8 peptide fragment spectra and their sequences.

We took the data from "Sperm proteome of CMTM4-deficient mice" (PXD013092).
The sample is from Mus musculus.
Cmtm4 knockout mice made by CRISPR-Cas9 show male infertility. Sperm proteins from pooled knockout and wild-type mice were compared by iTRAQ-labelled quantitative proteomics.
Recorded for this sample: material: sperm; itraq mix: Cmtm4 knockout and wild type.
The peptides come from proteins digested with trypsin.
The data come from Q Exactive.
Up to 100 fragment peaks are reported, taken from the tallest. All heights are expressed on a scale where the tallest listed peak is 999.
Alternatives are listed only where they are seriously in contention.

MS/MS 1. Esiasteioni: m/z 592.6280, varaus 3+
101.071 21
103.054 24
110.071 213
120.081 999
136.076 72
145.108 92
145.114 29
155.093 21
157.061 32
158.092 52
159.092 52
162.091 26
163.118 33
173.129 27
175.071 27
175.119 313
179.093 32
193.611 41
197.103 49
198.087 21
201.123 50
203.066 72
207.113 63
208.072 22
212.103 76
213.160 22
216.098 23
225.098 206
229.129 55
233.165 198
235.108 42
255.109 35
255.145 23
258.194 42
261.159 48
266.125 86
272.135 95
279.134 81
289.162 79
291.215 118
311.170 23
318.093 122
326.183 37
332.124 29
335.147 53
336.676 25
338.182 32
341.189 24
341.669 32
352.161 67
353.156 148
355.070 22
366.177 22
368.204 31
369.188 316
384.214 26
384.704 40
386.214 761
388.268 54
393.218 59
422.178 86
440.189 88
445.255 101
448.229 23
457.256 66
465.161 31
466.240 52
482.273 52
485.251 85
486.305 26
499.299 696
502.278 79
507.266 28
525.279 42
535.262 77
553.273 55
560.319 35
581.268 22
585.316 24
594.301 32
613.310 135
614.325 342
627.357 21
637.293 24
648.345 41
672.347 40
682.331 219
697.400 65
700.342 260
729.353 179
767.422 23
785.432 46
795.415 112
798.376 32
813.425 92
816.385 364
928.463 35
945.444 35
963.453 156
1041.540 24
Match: FLSHQSIFSDDLPNR
Conf.: 0.99
Also possible: none
Calculated monoisotopic mass: 1774.8638 Da; Mass error: -0.9 ppm; Share of listed intensity explained: 78%; From protein: Flavin-containing monooxygenase (Gm4846, B2RWH8); Stretches of unproven order: F1-L2, S3-H4
Fragment matches: 101.07 is Imm-Q, 110.07 is Imm-H, 120.08 is Imm-F, 158.09 is y1-NH3, 173.13 is int LS-CO, 175.07 is int SD-CO, 175.12 is y1, 193.61 is y3++, 197.10 is int SH-CO, 198.09 is int QS-H2O, 201.12 is int LS, 203.07 is int SD, 207.11 is int FS-CO, 212.10 is int PN, 216.10 is int QS, 225.10 is int SH, 233.17 is a2, 235.11 is int FS, 261.16 is b2, 266.13 is int HQ, 272.14 is y2-NH3, 289.16 is y2, 318.09 is int SDD, 335.15 is int SHQ-H2O, 338.18 is int LSH, 341.67 is b6-H2O++, 353.16 is int SHQ, 368.20 is y3-H2O, 369.19 is y3-NH3, 386.21 is y3, 440.19 is int SHQS, 457.26 is a4, 465.16 is int FSDD, 466.24 is int LSHQ, 482.27 is y4-NH3, 485.25 is b4, 499.30 is y4, 585.32 is a5, 613.31 is b5, 614.33 is y5, 672.35 is a6, 682.33 is b6-H2O, 700.34 is b6, 729.35 is y6, 785.43 is a7, 795.42 is b7-H2O, 798.38 is y7-H2O, 813.43 is b7, 816.39 is y7, 945.44 is y8-H2O, 963.45 is y8

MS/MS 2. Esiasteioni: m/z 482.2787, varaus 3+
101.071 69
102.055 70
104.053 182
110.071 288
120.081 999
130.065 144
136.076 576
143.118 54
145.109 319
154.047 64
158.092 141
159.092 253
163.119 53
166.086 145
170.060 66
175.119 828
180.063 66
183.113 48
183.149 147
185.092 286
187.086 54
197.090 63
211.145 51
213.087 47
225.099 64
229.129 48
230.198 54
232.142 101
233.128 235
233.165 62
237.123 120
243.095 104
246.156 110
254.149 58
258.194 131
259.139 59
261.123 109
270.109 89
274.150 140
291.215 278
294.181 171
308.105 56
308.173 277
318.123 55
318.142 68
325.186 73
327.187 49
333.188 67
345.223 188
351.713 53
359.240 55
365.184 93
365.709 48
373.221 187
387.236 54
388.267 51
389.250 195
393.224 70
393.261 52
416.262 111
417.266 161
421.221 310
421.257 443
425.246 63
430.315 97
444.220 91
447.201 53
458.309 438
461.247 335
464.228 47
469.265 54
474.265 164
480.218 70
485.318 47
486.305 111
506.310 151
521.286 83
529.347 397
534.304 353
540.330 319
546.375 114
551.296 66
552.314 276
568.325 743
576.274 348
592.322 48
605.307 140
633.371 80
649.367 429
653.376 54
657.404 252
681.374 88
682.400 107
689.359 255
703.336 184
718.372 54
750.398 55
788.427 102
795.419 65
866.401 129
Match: [iTRAQ4plex]-SILAQVLDQSAR
Conf.: 0.99
Also possible: none
Calculated monoisotopic mass: 1443.8167 Da; Mass error: -1.7 ppm; Share of listed intensity explained: 26%; From protein: Programmed cell death protein 5 (Pdcd5, P56812); Stretches of unproven order: none
Fragment matches: 101.07 is Imm-Q, 145.11 is tag ion, 158.09 is y1-NH3, 175.12 is y1, 229.13 is y2-NH3, 232.14 is b1, 246.16 is y2, 333.19 is y3, 345.22 is b2, 430.32 is a3, 444.22 is y4-NH3, 458.31 is b3, 461.25 is y4, 529.35 is b4, 576.27 is y5, 657.40 is b5, 689.36 is y6, 788.43 is y7

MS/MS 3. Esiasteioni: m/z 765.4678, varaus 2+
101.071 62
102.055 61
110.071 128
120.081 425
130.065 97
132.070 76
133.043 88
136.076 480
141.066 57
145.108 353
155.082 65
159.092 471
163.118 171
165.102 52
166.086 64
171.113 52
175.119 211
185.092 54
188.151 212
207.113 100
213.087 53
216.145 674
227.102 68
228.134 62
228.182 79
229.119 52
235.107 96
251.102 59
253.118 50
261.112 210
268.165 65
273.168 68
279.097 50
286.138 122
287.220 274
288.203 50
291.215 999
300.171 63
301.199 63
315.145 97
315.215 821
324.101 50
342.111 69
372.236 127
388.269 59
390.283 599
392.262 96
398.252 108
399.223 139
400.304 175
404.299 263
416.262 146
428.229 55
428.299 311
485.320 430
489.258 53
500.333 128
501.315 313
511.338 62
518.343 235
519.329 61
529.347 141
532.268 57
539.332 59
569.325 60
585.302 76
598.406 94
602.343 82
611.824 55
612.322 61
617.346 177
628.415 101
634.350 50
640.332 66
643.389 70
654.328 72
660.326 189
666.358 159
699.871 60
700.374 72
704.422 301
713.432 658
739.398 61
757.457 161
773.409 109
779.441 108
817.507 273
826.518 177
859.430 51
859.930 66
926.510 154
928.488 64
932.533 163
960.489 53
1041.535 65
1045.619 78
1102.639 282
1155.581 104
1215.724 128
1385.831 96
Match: [iTRAQ4plex]-AVLGLDLWQVK[iTRAQ4plex]
Conf.: 0.99
Also possible: none
Calculated monoisotopic mass: 1528.9221 Da; Mass error: -0.7 ppm; Share of listed intensity explained: 56%; From protein: Calreticulin (Calr, P14211); Stretches of unproven order: none
Fragment matches: 101.07 is Imm-Q, 145.11 is tag ion, 159.09 is Imm-W, 171.11 is int LG, 188.15 is a1, 216.15 is b1, 228.13 is int QV, 229.12 is int LD, 286.14 is int GLD, 287.22 is a2, 291.22 is y1, 300.17 is int LW, 315.15 is int WQ, 315.22 is b2, 390.28 is y2, 399.22 is int LGLD, 400.30 is a3, 428.23 is int LWQ, 428.30 is b3, 485.32 is b4, 500.33 is y3-H2O, 501.32 is y3-NH3, 518.34 is y3, 598.41 is b5, 704.42 is y4, 713.43 is b6, 817.51 is y5, 826.52 is b7, 932.53 is y6, 1045.62 is y7, 1102.64 is y8, 1215.72 is y9

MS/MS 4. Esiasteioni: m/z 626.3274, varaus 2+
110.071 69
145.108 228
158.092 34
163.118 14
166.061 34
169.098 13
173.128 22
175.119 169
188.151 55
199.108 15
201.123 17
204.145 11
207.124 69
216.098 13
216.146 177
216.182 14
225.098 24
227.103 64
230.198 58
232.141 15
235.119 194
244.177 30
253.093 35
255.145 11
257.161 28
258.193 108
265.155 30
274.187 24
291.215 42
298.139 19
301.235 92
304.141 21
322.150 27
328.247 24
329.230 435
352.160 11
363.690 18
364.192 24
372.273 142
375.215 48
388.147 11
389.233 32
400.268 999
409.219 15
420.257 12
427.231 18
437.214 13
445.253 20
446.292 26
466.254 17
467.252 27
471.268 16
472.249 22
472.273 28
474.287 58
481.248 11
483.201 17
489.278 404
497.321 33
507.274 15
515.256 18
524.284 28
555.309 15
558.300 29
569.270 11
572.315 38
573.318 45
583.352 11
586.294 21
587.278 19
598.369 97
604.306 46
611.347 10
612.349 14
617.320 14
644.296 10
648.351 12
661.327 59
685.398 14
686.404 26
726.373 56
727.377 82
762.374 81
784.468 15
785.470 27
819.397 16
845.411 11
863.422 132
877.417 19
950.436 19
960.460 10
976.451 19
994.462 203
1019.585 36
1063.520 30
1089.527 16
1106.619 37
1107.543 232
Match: [iTRAQ4plex]-LMTTGN[Deamidated]NTVR
Conf.: 0.99
Also possible: none
Calculated monoisotopic mass: 1250.6411 Da; Mass error: -0.7 ppm; Share of listed intensity explained: 32%; From protein: Ubiquitin-conjugating enzyme E2 Z (Ube2z, Q3UE37); Stretches of unproven order: none
Fragment matches: 145.11 is tag ion, 158.09 is y1-NH3, 175.12 is y1, 230.20 is a1, 257.16 is y2-NH3, 258.19 is b1, 274.19 is y2, 388.15 is int TGN[Deamidated]N, 389.23 is b2, 471.27 is y4-H2O, 472.25 is y4-NH3, 472.27 is b3-H2O, 489.28 is y4, 573.32 is b4-H2O, 586.29 is y5-H2O, 587.28 is y5-NH3, 604.31 is y5, 617.32 is parent-H2O++, 644.30 is y6-NH3, 648.35 is b5, 661.33 is y6, 762.37 is y7, 845.41 is y8-H2O, 863.42 is y8, 877.42 is b7, 960.46 is b8-H2O, 976.45 is y9-H2O, 994.46 is y9

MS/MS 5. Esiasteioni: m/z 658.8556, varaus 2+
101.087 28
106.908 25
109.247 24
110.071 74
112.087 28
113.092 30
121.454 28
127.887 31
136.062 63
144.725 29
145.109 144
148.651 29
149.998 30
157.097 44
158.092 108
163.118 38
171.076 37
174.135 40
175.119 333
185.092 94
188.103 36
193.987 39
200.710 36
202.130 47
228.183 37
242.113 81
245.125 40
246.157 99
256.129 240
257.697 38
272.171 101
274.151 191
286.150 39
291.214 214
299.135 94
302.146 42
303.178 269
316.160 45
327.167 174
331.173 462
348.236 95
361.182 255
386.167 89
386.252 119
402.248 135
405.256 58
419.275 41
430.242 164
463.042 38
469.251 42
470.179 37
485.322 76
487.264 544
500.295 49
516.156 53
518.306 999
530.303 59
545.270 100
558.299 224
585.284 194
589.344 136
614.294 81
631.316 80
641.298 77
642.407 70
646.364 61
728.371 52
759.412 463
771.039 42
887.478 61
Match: [iTRAQ4plex]-GEVGAP[Oxidation]GAP[Oxidation]GGK[iTRAQ4plex]
Conf.: 0.90
Also possible: none
Calculated monoisotopic mass: 1315.6976 Da; Mass error: -0.7 ppm; Share of listed intensity explained: 58%; From protein: Collagen alpha-1(III) chain (Col3a1, P08121); Stretches of unproven order: none
Fragment matches: 145.11 is tag ion, 157.10 is int VG, 171.08 is int P[Oxidation]G, 174.14 is a1, 185.09 is int AP[Oxidation], 202.13 is b1, 242.11 is int GAP[Oxidation], 291.21 is y1, 299.14 is int GAP[Oxidation]G, 303.18 is a2, 331.17 is b2, 348.24 is y2, 402.25 is a3, 405.26 is y3, 430.24 is b3, 469.25 is b4-H2O, 487.26 is b4, 500.30 is y4-H2O, 518.31 is y4, 530.30 is a5, 558.30 is b5, 589.34 is y5, 646.36 is y6, 728.37 is b7, 759.41 is y7, 887.48 is y9

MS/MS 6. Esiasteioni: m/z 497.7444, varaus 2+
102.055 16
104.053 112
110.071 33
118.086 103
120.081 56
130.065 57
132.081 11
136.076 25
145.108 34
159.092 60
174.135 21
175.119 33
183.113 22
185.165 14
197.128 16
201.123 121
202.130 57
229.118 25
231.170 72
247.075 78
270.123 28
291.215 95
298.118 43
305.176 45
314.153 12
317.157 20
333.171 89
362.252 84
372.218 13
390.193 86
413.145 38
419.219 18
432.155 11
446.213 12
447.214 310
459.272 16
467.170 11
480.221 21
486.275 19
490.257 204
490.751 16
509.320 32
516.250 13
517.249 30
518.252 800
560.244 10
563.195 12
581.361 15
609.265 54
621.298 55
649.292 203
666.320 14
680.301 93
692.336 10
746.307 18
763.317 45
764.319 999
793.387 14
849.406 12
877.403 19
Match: [iTRAQ4plex]-GMGGAMDLV
Conf.: 0.99
Also possible: none
Calculated monoisotopic mass: 993.4745 Da; Mass error: -0.3 ppm; Share of listed intensity explained: 76%; Stretches of unproven order: none
Fragment matches: 104.05 is Imm-M, 118.09 is y1, 145.11 is tag ion, 174.14 is a1, 201.12 is int DL-CO, 202.13 is b1, 229.12 is int DL, 231.17 is y2, 247.08 is int MD, 305.18 is a2, 333.17 is b2, 390.19 is b3, 419.22 is a4, 447.21 is b4, 490.26 is a5, 518.25 is b5, 621.30 is a6, 649.29 is b6, 746.31 is b7-H2O, 764.32 is b7, 849.41 is a8, 877.40 is b8

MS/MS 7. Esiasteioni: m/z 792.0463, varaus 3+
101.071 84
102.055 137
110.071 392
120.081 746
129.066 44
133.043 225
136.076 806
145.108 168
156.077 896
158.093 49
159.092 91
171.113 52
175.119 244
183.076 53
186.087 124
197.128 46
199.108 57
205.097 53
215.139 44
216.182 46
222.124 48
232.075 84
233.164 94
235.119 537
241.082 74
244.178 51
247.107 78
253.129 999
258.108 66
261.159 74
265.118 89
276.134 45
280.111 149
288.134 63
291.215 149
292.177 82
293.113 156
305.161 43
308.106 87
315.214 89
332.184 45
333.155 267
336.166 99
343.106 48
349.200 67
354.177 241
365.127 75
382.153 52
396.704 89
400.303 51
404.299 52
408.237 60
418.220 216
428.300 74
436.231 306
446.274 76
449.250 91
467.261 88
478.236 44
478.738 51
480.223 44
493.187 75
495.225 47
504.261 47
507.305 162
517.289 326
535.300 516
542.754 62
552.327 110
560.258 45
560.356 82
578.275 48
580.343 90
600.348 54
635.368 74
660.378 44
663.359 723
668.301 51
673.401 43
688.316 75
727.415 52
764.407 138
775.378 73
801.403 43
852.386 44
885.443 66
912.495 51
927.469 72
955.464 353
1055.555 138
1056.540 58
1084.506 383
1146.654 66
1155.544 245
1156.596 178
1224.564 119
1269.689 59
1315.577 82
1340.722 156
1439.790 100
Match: [iTRAQ4plex]-FGSVQEYEAC[Carbamidomethyl]FGQFILTPH
Conf.: 0.99
Also possible: none
Calculated monoisotopic mass: 2373.1222 Da; Mass error: -2.1 ppm; Share of listed intensity explained: 76%; From protein: Multifunctional protein CAD (Cad, B2RQC6); Stretches of unproven order: E6-Y7, G12-Q13
Fragment matches: 101.07 is Imm-Q, 102.06 is Imm-E, 110.07 is Imm-H, 120.08 is Imm-F, 133.04 is Imm-C(cam), 136.08 is Imm-Y, 145.11 is tag ion, 156.08 is y1, 158.09 is int GQ-CO, 171.11 is int TP-CO, 186.09 is int GQ, 197.13 is int LT-H2O, 199.11 is int TP, 205.10 is int FG, 215.14 is int LT, 232.08 is int AC[Carbamidomethyl], 233.16 is int FI-CO, 235.12 is y2-H2O, 253.13 is y2, 258.11 is int QE, 261.16 is int FI, 265.12 is int EY-CO, 276.13 is int QF, 280.11 is int C[Carbamidomethyl]F-CO, 292.18 is b1, 293.11 is int EY, 308.11 is int C[Carbamidomethyl]F, 333.16 is int FGQ, 336.17 is y3-H2O, 349.20 is b2, 354.18 is y3, 365.13 is int C[Carbamidomethyl]FG, 408.24 is a3, 418.22 is b3-H2O, 436.23 is b3, 449.25 is y4-H2O, 467.26 is y4, 480.22 is int FGQF, 493.19 is int C[Carbamidomethyl]FGQ, 507.31 is a4, 517.29 is b4-H2O, 535.30 is b4, 580.34 is y5, 635.37 is a5, 663.36 is b5, 727.42 is y6, 775.38 is b6-NH3, 912.50 is y8, 927.47 is a7, 955.46 is b7, 1084.51 is b8, 1155.54 is b9, 1315.58 is b10

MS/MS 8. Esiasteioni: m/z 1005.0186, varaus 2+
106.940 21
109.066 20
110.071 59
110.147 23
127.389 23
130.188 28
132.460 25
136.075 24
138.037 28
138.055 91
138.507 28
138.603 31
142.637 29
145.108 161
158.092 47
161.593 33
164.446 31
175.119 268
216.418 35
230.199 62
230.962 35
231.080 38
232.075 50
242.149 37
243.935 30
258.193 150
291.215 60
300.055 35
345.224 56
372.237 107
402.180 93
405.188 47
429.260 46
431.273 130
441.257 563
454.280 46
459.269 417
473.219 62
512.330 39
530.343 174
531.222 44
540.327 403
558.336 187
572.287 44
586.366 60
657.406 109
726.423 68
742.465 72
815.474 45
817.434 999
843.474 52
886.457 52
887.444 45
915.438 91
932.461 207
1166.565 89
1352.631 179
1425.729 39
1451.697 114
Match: [iTRAQ4plex]-LNSVVGEYAN[Deamidated]AC[Carbamidomethyl]LQVAR
Conf.: 0.99
Also possible: none
Calculated monoisotopic mass: 2008.0170 Da; Mass error: +2.8 ppm; Share of listed intensity explained: 80%; From protein: Isoamyl acetate-hydrolyzing esterase 1 homolog (Iah1, Q9DB29); Stretches of unproven order: G6-E7, Y8-A9, A11-C12, L13-Q14, V15-A16
Fragment matches: 136.08 is Imm-Y, 145.11 is tag ion, 158.09 is y1-NH3, 175.12 is y1, 230.20 is a1, 232.08 is int AC[Carbamidomethyl], 242.15 is int LQ, 258.19 is b1, 345.22 is y3, 372.24 is b2, 402.18 is int C[Carbamidomethyl]LQ, 431.27 is a3, 441.26 is b3-H2O, 459.27 is b3, 473.22 is int AC[Carbamidomethyl]LQ, 530.34 is a4, 540.33 is b4-H2O, 558.34 is b4, 586.37 is y5, 657.41 is b5, 815.47 is a7, 817.43 is y7, 843.47 is b7, 915.44 is y8-NH3, 932.46 is y8, 1166.57 is y10, 1352.63 is y12, 1451.70 is y13